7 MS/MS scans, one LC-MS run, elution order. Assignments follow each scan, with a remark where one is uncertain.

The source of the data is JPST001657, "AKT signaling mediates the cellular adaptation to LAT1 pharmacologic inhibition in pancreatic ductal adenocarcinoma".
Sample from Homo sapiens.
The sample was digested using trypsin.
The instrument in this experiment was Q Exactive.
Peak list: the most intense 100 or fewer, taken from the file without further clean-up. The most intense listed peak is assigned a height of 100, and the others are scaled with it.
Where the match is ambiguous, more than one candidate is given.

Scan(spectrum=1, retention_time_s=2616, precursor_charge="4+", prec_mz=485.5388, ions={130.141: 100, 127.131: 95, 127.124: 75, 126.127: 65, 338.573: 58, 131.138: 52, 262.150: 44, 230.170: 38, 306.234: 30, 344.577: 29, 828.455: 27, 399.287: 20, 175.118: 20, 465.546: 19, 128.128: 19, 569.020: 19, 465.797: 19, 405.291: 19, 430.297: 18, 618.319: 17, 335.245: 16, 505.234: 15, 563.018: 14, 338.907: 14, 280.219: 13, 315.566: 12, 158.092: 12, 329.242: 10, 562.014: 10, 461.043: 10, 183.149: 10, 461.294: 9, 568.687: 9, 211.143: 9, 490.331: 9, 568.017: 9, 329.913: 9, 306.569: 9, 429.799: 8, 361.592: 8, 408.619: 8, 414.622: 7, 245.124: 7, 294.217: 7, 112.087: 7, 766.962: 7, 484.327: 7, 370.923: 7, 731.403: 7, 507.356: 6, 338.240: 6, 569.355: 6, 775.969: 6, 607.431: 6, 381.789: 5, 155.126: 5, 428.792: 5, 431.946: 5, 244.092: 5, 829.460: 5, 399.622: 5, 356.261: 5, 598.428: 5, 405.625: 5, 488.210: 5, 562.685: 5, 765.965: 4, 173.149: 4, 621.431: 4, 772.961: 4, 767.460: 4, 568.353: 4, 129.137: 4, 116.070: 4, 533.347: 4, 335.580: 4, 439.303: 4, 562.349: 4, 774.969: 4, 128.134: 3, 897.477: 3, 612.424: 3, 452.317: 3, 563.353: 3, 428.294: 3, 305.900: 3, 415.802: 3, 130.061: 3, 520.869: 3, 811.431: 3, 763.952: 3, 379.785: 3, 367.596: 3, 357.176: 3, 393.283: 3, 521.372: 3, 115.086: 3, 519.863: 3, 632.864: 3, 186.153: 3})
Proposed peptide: [TMT6plex]-K[TMT6plex]K[TMT6plex]S[Phospho]PIINESR
Confidence: 99%
Intensity explained: 54%; Backbone bonds with an ion: 9 of 9; Taxon: Homo sapiens
Peak annotations:
175.118	y(1)
262.150	y(2)
505.234	y(4)
618.319	y(5)
731.403	y(6)
828.455	y(7)
294.217	b(1)(2+)
315.566	b(2)(3+)
774.969	b(7)(2+)
158.092	y(1)-17
245.124	y(2)-17
488.210	y(4)-17
811.431	y(7)-17
897.477	y(8)-98
507.356	b(3)-98(2+)
612.424	b(5)-98(2+)
765.965	b(7)-18(2+)
461.043	precursor-98(4+)
357.176	int(INE)
112.087	immonium R-17
230.170	tag ion
126.127	tag reporter
127.124	tag reporter
127.131	tag reporter
128.128	tag reporter
128.134	tag reporter
129.137	tag reporter
130.141	tag reporter
131.138	tag reporter
461.294	precursor-98(4+) iso1
829.460	y(7) iso1

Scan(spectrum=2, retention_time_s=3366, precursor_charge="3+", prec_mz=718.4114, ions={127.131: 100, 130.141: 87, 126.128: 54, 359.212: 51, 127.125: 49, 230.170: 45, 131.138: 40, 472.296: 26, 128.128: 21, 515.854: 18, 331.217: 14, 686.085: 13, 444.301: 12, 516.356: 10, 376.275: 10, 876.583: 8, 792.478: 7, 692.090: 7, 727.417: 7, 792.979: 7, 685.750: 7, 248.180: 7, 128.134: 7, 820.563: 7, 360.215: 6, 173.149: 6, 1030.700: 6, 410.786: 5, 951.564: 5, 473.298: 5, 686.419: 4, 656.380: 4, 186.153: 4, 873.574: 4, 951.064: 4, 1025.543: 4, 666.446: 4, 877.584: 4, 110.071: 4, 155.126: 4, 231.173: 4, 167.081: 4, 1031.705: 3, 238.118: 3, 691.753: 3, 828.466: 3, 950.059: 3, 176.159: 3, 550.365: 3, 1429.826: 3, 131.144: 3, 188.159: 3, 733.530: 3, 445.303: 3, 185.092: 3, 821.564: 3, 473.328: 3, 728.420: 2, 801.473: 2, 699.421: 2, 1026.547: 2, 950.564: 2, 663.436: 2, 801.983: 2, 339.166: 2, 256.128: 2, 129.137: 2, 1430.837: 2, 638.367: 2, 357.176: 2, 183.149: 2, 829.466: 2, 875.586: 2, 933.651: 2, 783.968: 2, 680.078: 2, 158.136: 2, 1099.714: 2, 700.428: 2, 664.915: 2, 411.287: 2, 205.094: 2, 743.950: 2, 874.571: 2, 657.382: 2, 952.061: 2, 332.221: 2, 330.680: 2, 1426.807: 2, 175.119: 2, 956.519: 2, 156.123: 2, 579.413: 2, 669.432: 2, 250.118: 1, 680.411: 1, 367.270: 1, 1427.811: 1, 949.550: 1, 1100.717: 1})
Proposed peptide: [TMT6plex]-EIPSATQS[Phospho]PISK[TMT6plex]K[TMT6plex]
Confidence: 99%
Intensity explained: 86%; Backbone bonds with an ion: 11 of 12; Taxon: Homo sapiens
Peak annotations:
376.275	y(1)
733.530	y(2)
367.270	y(2)(2+)
820.563	y(3)
410.786	y(3)(2+)
933.651	y(4)
1030.700	y(5)
515.854	y(5)(2+)
1426.807	y(8)
359.212	b(1)
472.296	b(2)
656.380	b(4)
727.417	b(5)
828.466	b(6)
956.519	b(7)
1099.714	y(6)-98
550.365	y(6)-98(2+)
664.915	y(8)-98(2+)
743.950	y(10)-98(2+)
792.478	y(11)-98(2+)
638.367	b(4)-18
1025.543	b(8)-98
331.217	a(1)
444.301	a(2)
699.421	a(5)
685.750	precursor-98(3+)
167.081	int(PS-18)
185.092	int(PS)
238.118	int(PSA-18)
256.128	int(PSA)
357.176	int(PSAT)
230.170	tag ion
126.128	tag reporter
127.125	tag reporter
127.131	tag reporter
128.128	tag reporter
128.134	tag reporter
129.137	tag reporter
130.141	tag reporter
131.138	tag reporter
131.144	tag reporter
231.173	tag ion iso1
332.221	a(1) iso1
360.215	b(1) iso1
411.287	y(3)(2+) iso1
445.303	a(2) iso1
473.298	b(2) iso1
516.356	y(5)(2+) iso1
657.382	b(4) iso1
686.085	precursor-98(3+) iso1
686.419	precursor-98(3+) iso2
700.428	a(5) iso1
728.420	b(5) iso1
792.979	y(11)-98(2+) iso1
821.564	y(3) iso1
829.466	b(6) iso1
1026.547	b(8)-98 iso1
1031.705	y(5) iso1
1100.717	y(6)-98 iso1
1427.811	y(8) iso1

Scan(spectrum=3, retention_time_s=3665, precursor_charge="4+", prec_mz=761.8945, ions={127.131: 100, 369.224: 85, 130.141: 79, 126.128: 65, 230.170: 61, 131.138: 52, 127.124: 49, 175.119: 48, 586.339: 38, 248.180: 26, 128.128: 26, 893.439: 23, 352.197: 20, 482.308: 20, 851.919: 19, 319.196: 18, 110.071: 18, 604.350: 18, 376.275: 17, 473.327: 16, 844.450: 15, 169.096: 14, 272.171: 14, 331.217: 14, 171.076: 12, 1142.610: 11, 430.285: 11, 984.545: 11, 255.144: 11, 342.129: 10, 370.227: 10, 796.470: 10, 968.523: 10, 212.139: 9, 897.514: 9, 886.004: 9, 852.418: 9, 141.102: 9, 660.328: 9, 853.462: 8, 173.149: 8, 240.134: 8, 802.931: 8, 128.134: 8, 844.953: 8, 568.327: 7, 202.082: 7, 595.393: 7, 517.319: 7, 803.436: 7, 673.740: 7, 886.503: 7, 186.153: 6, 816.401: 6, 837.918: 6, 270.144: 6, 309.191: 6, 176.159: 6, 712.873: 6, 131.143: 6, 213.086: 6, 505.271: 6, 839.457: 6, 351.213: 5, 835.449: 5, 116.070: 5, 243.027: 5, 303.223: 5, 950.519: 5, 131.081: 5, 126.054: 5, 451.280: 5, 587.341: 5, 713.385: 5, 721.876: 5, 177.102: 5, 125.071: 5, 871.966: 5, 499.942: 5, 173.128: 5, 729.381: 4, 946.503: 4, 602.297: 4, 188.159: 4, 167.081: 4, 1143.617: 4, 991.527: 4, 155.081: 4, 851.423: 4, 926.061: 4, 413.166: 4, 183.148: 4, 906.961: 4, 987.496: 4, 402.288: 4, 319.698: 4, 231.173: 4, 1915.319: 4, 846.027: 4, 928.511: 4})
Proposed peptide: [TMT6plex]-TVSSPPTS[Phospho]PRPGSAATVSASTSNIIPPR
Confidence: 55%
Close rivals: [TMT6plex]-TVSS[Phospho]PPTSPRPGSAATVSASTSNIIPPR - 20%; [TMT6plex]-TVSSPPT[Phospho]SPRPGSAATVSASTSNIIPPR - 20%
Same sequence; the site is what is uncertain.
Taxon: Homo sapiens
Peak annotations, assuming the first:
175.119	y(1)
272.171	y(2)
369.224	y(3)
482.308	y(4)
595.393	y(5)
796.470	y(7)
897.514	y(8)
984.545	y(9)
1142.610	y(11)
331.217	b(1)
430.285	b(2)
517.319	b(3)
604.350	b(4)
660.328	b(10)(2+)
816.401	b(14)(2+)
851.919	b(15)(2+)
255.144	y(2)-17
351.213	y(3)-18
352.197	y(3)-17
586.339	b(4)-18
968.523	b(8)-98
802.931	b(15)-98(2+)
853.462	b(16)-98(2+)
893.439	b(16)-18(2+)
946.503	b(18)-98(2+)
303.223	a(1)
402.288	a(2)
155.081	int(PG)
202.082	int(SN)
230.170	tag ion
126.128	tag reporter
127.124	tag reporter
127.131	tag reporter
128.128	tag reporter
128.134	tag reporter
130.141	tag reporter
131.138	tag reporter
131.143	tag reporter
231.173	tag ion iso1
370.227	y(3) iso1
587.341	b(4)-18 iso1
803.436	b(15)-98(2+) iso1
852.418	b(15)(2+) iso1
1143.617	y(11) iso1

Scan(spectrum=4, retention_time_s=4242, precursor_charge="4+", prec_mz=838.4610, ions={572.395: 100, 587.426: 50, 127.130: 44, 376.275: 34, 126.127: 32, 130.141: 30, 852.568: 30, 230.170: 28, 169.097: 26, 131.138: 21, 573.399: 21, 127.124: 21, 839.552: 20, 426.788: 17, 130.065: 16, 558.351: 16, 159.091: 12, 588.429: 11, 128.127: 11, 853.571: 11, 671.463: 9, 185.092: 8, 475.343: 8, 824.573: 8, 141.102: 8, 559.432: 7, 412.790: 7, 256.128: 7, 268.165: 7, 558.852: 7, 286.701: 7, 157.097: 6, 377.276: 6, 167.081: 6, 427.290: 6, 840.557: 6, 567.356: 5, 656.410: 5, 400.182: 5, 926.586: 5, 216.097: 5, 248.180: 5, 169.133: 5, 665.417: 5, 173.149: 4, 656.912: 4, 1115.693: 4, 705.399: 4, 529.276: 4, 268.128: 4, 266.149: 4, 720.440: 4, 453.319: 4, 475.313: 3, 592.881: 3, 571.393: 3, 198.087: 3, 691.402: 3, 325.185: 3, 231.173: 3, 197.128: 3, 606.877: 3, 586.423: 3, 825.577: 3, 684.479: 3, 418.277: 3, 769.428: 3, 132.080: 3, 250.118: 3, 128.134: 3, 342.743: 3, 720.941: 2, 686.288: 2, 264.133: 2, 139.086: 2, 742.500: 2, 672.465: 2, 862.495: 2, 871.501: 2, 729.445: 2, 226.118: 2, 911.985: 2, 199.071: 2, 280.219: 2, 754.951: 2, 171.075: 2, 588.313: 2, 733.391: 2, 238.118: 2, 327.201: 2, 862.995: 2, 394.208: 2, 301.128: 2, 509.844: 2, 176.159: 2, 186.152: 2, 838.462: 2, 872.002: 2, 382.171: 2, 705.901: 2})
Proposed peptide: [TMT6plex]-K[TMT6plex]PPAPPS[Phospho]PVQSQSPSTNWSPAVPVK[TMT6plex]
Confidence: 95%
Intensity explained: 84%; Backbone bonds with an ion: 12 of 24; Taxon: Homo sapiens
Peak annotations:
376.275	y(1)
475.343	y(2)
572.395	y(3)
286.701	y(3)(2+)
671.463	y(4)
742.500	y(5)
926.586	y(7)
587.426	b(1)
684.479	b(2)
342.743	b(2)(2+)
852.568	b(4)
426.788	b(4)(2+)
475.313	b(5)(2+)
705.399	b(9)(2+)
769.428	b(10)(2+)
418.277	b(4)-17(2+)
1115.693	b(7)-98
558.351	b(7)-98(2+)
606.877	b(8)-98(2+)
656.410	b(9)-98(2+)
720.440	b(10)-98(2+)
871.501	b(13)-98(2+)
911.985	b(13)-17(2+)
559.432	a(1)
824.573	a(4)
141.102	int(PA-28)
157.097	int(SP-28)
167.081	int(SP-18)
169.097	int(PA)
169.133	int(PV-28)
185.092	int(SP)
197.128	int(PV)
198.087	int(QS-18)
216.097	int(QS)
238.118	int(SPA-18)
256.128	int(SPA)
266.149	int(PPA)
268.165	int(PAV)
301.128	int(NW)
325.185	int(PVQ)
400.182	int(SQSP)
686.288	int(PPS[Phospho]PVQ)
159.091	immonium W
230.170	tag ion
126.127	tag reporter
127.124	tag reporter
127.130	tag reporter
128.127	tag reporter
128.134	tag reporter
130.141	tag reporter
131.138	tag reporter
231.173	tag ion iso1
377.276	y(1) iso1
427.290	b(4)(2+) iso1
558.852	b(7)-98(2+) iso1
573.399	y(3) iso1
588.429	b(1) iso1
656.912	b(9)-98(2+) iso1
672.465	y(4) iso1
705.901	b(9)(2+) iso1
720.941	b(10)-98(2+) iso1
825.577	a(4) iso1
853.571	b(4) iso1
872.002	b(13)-98(2+) iso1

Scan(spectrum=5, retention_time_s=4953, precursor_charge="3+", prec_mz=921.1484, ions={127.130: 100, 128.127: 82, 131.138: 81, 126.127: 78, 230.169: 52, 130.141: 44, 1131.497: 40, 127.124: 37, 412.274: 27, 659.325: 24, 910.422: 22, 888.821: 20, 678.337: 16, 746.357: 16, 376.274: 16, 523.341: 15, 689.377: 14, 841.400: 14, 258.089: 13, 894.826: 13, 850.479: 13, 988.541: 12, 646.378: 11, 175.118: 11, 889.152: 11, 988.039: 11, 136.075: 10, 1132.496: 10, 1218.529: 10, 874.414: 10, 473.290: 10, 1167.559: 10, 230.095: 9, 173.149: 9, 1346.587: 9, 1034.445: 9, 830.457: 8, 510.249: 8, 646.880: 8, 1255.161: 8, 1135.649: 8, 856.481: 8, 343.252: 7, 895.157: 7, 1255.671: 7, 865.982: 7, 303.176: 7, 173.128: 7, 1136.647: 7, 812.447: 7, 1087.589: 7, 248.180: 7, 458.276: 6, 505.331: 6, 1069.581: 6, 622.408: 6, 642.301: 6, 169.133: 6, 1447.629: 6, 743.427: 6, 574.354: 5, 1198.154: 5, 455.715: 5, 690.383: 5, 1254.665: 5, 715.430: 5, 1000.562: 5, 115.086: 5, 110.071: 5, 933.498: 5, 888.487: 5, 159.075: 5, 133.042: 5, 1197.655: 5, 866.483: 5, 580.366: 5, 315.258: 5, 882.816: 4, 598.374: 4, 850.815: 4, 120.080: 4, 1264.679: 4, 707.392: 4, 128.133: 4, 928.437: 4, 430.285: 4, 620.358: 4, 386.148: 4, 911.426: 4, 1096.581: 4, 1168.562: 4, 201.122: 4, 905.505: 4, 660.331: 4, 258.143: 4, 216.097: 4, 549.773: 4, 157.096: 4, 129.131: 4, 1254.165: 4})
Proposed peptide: [TMT6plex]-SLESPLSSGK[TMT6plex]VS[Phospho]PES[Phospho]IRTLR
Confidence: 20%
Close rivals: [TMT6plex]-SLES[Phospho]PLSSGK[TMT6plex]VS[Phospho]PESIRTLR - 10%; [TMT6plex]-SLES[Phospho]PLSSGK[TMT6plex]VSPES[Phospho]IRTLR - 10%; [TMT6plex]-SLESPLSSGK[TMT6plex]VS[Phospho]PESIRT[Phospho]LR - 10%
Same sequence; the site is what is uncertain.
Peak annotations, assuming the first:
175.118	y(1)
1218.529	y(9)
430.285	b(2)
743.427	b(5)
856.481	b(6)
1087.589	b(9)
412.274	b(2)-18
1069.581	b(9)-18
888.487	precursor-98(3+)
230.169	tag ion
126.127	tag reporter
127.124	tag reporter
127.130	tag reporter
128.127	tag reporter
128.133	tag reporter
129.131	tag reporter
130.141	tag reporter
131.138	tag reporter

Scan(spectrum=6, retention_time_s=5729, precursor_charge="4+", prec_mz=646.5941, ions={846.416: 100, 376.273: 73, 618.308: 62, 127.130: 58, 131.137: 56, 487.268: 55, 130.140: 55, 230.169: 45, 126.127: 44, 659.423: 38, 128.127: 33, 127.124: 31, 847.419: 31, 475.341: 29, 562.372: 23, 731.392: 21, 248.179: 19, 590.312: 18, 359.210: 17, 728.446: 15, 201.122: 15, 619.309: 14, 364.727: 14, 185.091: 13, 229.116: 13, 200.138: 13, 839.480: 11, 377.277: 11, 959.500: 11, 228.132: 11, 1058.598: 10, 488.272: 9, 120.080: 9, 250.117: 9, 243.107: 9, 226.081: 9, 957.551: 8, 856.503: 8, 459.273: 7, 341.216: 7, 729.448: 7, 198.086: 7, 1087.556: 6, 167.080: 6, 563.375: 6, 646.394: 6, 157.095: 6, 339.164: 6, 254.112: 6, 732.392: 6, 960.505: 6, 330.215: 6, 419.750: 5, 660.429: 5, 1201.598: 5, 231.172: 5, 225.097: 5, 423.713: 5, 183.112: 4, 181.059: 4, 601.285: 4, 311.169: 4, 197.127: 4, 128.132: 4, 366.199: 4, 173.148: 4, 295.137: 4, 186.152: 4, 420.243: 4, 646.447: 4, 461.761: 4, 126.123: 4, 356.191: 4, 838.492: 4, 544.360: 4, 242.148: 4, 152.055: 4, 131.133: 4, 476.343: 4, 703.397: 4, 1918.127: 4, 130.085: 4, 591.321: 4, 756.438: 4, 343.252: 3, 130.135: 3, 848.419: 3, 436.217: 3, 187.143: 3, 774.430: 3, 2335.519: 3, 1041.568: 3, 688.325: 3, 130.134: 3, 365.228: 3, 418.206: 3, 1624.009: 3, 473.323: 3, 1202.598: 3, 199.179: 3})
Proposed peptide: [TMT6plex]-EQMIDLQNLLTTQS[Phospho]PSVK[TMT6plex]
Confidence: 99%
Intensity explained: 85%; Backbone bonds with an ion: 12 of 17; Taxon: Homo sapiens
Peak annotations:
376.273	y(1)
475.341	y(2)
562.372	y(3)
659.423	y(4)
330.215	y(4)(2+)
359.210	b(1)
487.268	b(2)
618.308	b(3)
731.392	b(4)
846.416	b(5)
959.500	b(6)
1087.556	b(7)
1201.598	b(8)
544.360	y(3)-18
728.446	y(5)-98
364.727	y(5)-98(2+)
856.503	y(6)-98
957.551	y(7)-98
1058.598	y(8)-98
601.285	b(3)-17
459.273	a(2)
590.312	a(3)
703.397	a(4)
157.095	int(PS-28)
167.080	int(PS-18)
185.091	int(PS)
200.138	int(NL-28)
201.122	int(ID-28)
228.132	int(NL)
229.116	int(ID)
242.148	int(LQ)
243.107	int(QN)
341.216	int(NLL)
356.191	int(LQN)
230.169	tag ion
126.123	tag reporter
126.127	tag reporter
127.124	tag reporter
127.130	tag reporter
128.127	tag reporter
128.132	tag reporter
130.134	tag reporter
130.135	tag reporter
130.140	tag reporter
131.133	tag reporter
131.137	tag reporter
231.172	tag ion iso1
365.228	y(5)-98(2+) iso1
377.277	y(1) iso1
476.343	y(2) iso1
488.272	b(2) iso1
563.375	y(3) iso1
591.321	a(3) iso1
619.309	b(3) iso1
660.429	y(4) iso1
729.448	y(5)-98 iso1
732.392	b(4) iso1
847.419	b(5) iso1
848.419	b(5) iso2
960.505	b(6) iso1
1202.598	b(8) iso1

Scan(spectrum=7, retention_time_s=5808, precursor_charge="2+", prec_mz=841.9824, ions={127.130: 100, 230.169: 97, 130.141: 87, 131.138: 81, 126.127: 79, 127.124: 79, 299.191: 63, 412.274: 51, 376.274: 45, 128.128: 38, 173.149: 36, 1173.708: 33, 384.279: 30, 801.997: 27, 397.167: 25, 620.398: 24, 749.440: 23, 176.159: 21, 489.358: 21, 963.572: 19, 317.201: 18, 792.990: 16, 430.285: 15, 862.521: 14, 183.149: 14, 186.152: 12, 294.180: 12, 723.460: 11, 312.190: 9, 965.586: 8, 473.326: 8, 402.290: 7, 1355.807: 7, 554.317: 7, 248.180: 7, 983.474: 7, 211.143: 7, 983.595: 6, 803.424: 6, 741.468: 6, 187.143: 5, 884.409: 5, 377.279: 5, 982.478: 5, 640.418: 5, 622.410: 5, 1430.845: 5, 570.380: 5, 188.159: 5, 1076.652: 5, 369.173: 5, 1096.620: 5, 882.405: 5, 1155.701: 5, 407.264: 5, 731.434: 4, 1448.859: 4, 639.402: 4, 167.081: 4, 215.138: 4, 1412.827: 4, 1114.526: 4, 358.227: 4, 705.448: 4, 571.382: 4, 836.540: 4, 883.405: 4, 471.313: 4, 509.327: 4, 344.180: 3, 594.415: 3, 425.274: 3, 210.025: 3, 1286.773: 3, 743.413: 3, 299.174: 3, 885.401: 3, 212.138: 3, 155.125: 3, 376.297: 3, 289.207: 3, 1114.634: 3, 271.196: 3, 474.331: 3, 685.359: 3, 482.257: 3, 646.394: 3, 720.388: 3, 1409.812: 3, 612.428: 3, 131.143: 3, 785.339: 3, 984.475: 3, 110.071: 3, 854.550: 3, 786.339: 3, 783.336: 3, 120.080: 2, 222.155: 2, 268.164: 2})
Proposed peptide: [TMT6plex]-S[Phospho]LPITIEMLK[TMT6plex]
Confidence: 99%
Intensity explained: 68%; Backbone bonds with an ion: 9 of 9; Taxon: Homo sapiens
Peak annotations:
376.274	y(1)
489.358	y(2)
620.398	y(3)
749.440	y(4)
862.521	y(5)
963.572	y(6)
1076.652	y(7)
1173.708	y(8)
397.167	b(1)
720.388	b(4)
731.434	y(4)-18
1155.701	y(8)-18
412.274	b(2)-98
509.327	b(3)-98
622.410	b(4)-98
723.460	b(5)-98
803.424	b(5)-18
836.540	b(6)-98
965.586	b(7)-98
1096.620	b(8)-98
369.173	a(1)
482.257	a(2)
792.990	precursor-98(2+)
294.180	int(PIT-18)
312.190	int(PIT)
344.180	int(TIE)
425.274	int(LPIT)
554.317	int(PITIE)
685.359	int(PITIEM)
230.169	tag ion
126.127	tag reporter
127.124	tag reporter
127.130	tag reporter
128.128	tag reporter
130.141	tag reporter
131.138	tag reporter
131.143	tag reporter
377.279	y(1) iso1